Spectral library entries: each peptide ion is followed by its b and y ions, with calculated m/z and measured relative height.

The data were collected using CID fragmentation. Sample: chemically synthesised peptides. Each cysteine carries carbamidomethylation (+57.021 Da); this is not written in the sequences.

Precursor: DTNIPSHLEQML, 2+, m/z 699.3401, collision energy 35
[217.082, 4%](b2)  [263.142, 2%](y2)
[331.125, 2%](b3)  [383.180, 4%](b7++)
[391.201, 2%](y3)  [429.213, 3%](y7++)
[439.722, 4%](b8++)  [444.209, 23%](b4)
[504.243, 11%](b9++)  [520.244, 22%](y4)
[534.281, 9%](y9++)  [541.262, 7%](b5)
[568.273, 50%](b10++)  [591.303, 16%](y10++)
[628.294, 12%](b6)  [633.328, 77%](y5)
[633.793, 100%](b11++)  [641.827, 80%](y11++)
[765.353, 6%](b7)  [770.387, 1%](y6)
[857.419, 1%](y7)  [878.437, 62%](b8)
[954.471, 1%](y8)  [1007.479, 4%](b9)
[1067.555, 2%](y9)  [1135.538, 4%](b10)
[1181.598, 1%](y10)  [1266.578, 1%](b11)

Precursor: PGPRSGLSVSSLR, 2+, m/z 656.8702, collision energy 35
[252.134, 1%](b3)  [288.203, 1%](y2)
[333.190, 1%](b7++)  [375.235, 2%](y3)
[376.706, 2%](b8++)  [381.229, 3%](y7++)
[408.235, 4%](b4)  [426.240, 3%](b9++)
[453.256, 1%](y9++)  [462.267, 3%](y4)
[469.756, 2%](b10++)  [495.267, 6%](b5)
[513.272, 2%](b11++)  [531.307, 2%](y10++)
[552.289, 2%](b6)  [561.336, 3%](y5)
[569.814, 1%](b12++)  [579.833, 4%](y11++)
[608.344, 5%](y12++)  [648.367, 100%](y6)
[665.373, 2%](b7)  [752.405, 2%](b8)
[761.452, 2%](y7)  [818.473, 8%](y8)
[851.473, 5%](b9)  [905.505, 16%](y9)
[938.505, 3%](b10)  [1025.537, 3%](b11)
[1061.606, 12%](y10)  [1138.621, 13%](b12)
[1158.659, 1%](y11)

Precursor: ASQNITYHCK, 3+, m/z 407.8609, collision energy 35
[147.113, 1%](y1)  [154.075, 1%](y2++)
[159.076, 10%](b2)  [222.605, 1%](y3++)
[287.135, 1%](b3)  [304.136, 2%](y4++)
[307.143, 2%](y2)  [354.660, 7%](y5++)
[401.178, 4%](b4)  [411.202, 1%](y6++)
[444.202, 3%](y3)  [458.220, 1%](b8++)
[468.224, 30%](y7++)  [514.262, 3%](b5)
[532.253, 100%](y8++)  [538.235, 1%](b9++)
[575.769, 52%](y9++)  [607.266, 4%](y4)
[615.310, 1%](b6)  [708.313, 3%](y5)
[821.397, 1%](y6)  [915.432, 1%](b8)
[935.440, 1%](y7)

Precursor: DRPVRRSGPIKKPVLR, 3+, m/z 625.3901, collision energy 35
[175.119, 3%](y1)  [185.098, 1%](b3++)
[272.135, 8%](b2)  [288.203, 8%](y2)
[387.271, 3%](y3)  [390.733, 23%](b6++)
[427.303, 1%](y7++)  [462.760, 7%](b8++)
[468.257, 4%](b4)  [484.324, 6%](y4)
[504.340, 5%](y9++)  [511.286, 14%](b9++)
[567.828, 100%](b10++)  [624.358, 1%](b5)
[625.906, 1%](y11++)  [695.923, 2%](b12++)
[703.957, 5%](y12++)  [740.514, 4%](y6)
[744.450, 4%](b13++)  [753.491, 6%](y13++)
[780.459, 10%](b6)  [793.984, 24%](b14++)
[802.018, 68%](y14++)  [850.526, 31%](b15++)
[853.598, 1%](y7)  [867.491, 1%](b7)
[924.512, 1%](b8)  [950.651, 4%](y8)
[1007.672, 5%](y9)  [1021.565, 1%](b9)
[1094.704, 17%](y10)  [1134.649, 1%](b10)
[1250.806, 1%](y11)